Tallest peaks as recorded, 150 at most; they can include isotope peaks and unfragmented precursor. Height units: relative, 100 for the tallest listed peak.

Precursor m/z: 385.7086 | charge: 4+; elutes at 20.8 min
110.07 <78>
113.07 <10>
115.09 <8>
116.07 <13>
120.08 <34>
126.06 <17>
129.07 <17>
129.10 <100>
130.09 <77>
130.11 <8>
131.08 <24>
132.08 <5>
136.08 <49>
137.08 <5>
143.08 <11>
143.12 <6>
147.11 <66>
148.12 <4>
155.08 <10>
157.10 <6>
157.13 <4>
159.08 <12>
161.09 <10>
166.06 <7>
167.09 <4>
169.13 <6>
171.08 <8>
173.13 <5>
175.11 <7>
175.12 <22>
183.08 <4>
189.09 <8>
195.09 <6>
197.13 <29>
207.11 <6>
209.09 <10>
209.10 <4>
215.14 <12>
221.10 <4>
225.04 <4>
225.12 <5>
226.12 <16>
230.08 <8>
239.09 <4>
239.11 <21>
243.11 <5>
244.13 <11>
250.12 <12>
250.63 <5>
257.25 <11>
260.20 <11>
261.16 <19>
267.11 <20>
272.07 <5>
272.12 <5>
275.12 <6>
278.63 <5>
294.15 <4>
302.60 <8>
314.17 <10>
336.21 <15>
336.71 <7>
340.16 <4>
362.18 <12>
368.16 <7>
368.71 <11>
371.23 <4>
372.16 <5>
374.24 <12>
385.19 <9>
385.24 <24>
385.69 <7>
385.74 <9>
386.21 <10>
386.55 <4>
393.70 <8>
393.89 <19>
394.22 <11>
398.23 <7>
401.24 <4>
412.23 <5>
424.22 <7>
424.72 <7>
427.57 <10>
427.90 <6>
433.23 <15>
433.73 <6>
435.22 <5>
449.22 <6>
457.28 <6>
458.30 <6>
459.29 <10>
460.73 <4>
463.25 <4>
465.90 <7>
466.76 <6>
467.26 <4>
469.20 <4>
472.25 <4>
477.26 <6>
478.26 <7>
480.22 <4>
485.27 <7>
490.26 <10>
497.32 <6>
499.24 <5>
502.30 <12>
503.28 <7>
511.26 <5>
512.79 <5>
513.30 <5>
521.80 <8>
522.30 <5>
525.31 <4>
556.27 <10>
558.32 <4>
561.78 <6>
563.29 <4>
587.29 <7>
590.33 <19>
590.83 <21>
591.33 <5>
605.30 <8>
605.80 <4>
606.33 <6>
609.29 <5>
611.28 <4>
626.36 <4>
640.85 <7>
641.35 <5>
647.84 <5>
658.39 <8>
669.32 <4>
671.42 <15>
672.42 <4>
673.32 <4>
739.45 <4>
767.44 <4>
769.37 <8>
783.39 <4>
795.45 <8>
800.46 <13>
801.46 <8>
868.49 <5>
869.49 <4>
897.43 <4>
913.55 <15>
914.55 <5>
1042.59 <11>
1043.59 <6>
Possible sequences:
1) ASTTHELEGRPTIK (0.99)
Mods: none | Calculated monoisotopic mass: 1538.8053 Da | Error: +0.0 ppm | Matched intensity: 41% | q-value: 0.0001 | Protein: Vitellogenin domain-containing protein (pum2, A0A671WBH0) | Protein positions: 1881-1894 | Taxon: Sparus aurata
Peak annotations:
ion	m/z
imm(H)	110.07
y1-H2O	129.10
y1-NH3	130.09
y1-H2O M+1	130.11
a2	131.08
y1	147.11
y1 M+1	148.12
b2	159.08
y2	260.20
y6 2+	336.21
y6 2+ M+1	336.71
internal TTH	340.16
internal THE	368.16
y10 3+	393.89
y10 3+ M+1	394.22
internal GRPT	412.23
y11 3+	427.57
y11 3+ M+1	427.90
y8 2+	457.28
y4	458.30
internal TTHE	469.20
b5-H2O	480.22
y13 3+	490.26
y9-H2O 2+	512.79
y9-H2O 2+ M+1	513.30
y9 2+	521.80
y9 2+ M+1	522.30
y10 2+	590.33
y10 2+ M+1	590.83
y10 2+ M+2	591.33
y11 2+	640.85
y11 2+ M+1	641.35
y6	671.42
y6 M+1	672.42
y7	800.46
y7 M+1	801.46
y8	913.55
y8 M+1	914.55
y9	1042.59
y9 M+1	1043.59

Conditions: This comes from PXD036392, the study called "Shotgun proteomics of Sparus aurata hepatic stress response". The sample was prepared from Sparus aurata. Conditions of this sample: material: liver; trial: overcrowding; time: 54 days. enzyme=trypsin. Which instrument? Q Exactive.